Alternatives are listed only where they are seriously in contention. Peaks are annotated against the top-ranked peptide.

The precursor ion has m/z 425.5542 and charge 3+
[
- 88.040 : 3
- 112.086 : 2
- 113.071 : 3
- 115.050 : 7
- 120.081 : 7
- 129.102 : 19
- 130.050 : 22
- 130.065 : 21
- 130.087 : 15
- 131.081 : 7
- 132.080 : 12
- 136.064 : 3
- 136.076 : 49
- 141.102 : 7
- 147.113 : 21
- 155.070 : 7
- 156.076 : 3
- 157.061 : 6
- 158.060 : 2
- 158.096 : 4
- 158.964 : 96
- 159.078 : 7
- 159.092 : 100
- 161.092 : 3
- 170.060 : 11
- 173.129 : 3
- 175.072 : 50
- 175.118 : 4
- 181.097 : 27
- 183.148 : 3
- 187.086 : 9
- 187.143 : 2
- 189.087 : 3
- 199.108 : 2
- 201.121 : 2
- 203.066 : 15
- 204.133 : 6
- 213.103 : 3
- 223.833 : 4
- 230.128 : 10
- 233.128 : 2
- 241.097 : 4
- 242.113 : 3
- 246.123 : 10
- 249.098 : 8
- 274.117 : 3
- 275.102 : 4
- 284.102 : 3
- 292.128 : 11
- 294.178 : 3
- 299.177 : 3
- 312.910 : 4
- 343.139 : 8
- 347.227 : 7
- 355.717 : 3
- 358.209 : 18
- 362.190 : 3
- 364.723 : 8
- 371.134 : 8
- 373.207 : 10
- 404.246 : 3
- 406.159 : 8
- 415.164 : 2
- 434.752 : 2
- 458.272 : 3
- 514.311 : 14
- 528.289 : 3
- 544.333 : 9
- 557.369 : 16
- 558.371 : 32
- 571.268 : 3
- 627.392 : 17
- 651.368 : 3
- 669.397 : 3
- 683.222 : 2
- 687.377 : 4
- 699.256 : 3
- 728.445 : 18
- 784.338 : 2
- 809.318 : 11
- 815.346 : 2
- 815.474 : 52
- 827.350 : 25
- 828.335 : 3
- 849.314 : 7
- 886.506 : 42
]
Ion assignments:
147.113: y1
204.133: y2
131.081: y3(2+)
358.209: y4
514.311: y5
627.392: y6
728.445: y7
364.723: y7(2+)
815.474: y8
886.506: y9
203.066: b2
129.102: y1-H2O
130.087: y1-NH3
355.717: y7-H2O(2+)
434.752: y9-H2O(2+)
528.289: y10-NH3(2+)
371.134: b3-H2O
88.040: a1
175.072: a2
115.050: internal GG
159.078: internal AS
161.092: internal ST-CO
189.087: internal ST
246.123: internal SW-CO
274.117: internal SW
373.207: internal ASTL
458.272: internal STLR
112.086: immonium R-NH3
159.092: immonium W
Candidate: DSWASTLRPGGK (0.99)
Formula: C55H87N17O18
Intensity explained: 47%
Backbone bonds with an ion: 10 of 11
Neutral mass: 1273.641 Da

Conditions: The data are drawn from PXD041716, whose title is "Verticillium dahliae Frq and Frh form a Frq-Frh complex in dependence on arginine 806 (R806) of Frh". The sample is from Verticillium dahliae JR2. Recorded for this sample: strain: JR2; material: mycelium; medium: simulated xylem medium; time: 2 days; extract: GFP pull-down eluate. For digestion, trypsin was used. Instrument: Q Exactive HF. These are deconvoluted peaks, so an ion of higher charge, the precursor included, can appear at its 1+ m/z.